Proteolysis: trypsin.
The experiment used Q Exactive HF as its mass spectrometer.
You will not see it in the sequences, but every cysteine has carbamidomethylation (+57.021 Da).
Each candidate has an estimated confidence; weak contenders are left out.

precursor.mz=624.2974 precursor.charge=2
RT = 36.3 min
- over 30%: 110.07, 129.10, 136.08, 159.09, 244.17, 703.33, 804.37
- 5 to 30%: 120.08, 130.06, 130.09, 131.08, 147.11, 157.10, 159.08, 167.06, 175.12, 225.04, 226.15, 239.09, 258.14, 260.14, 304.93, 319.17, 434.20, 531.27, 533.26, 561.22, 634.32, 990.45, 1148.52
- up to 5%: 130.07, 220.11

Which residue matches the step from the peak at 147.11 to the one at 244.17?
Observed difference: 97.06. Matching residue: proline (P). Residue mass: 97.05.

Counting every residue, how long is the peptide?
Number of residues: 12.

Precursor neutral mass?
1246.580 Da [(m/z − 1.00728) × 2].

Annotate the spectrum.
| m/z | ion |
|---|---|
| 147.11 | y1+ +K |
| 244.17 | y2+ +P |
| 531.27 | y5+ +TGE |
| 703.33 | y7+ +GD |
| 804.37 | y8+ +T |
| 990.45 | y9+ +W |
| 1148.52 | y11+ +GT |
| 157.10 | b2+ +VG |
| 258.14 | b3+ +T |
| 130.09 | y1-NH3+ |
| 226.15 | y2-H2O+ |
| 129.10 | a2+ |
| 131.08 | int GT-CO |
| 159.08 | int GT |
| 159.09 | W immonium |

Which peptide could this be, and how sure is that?
VGTWTGDTGEPK (firm)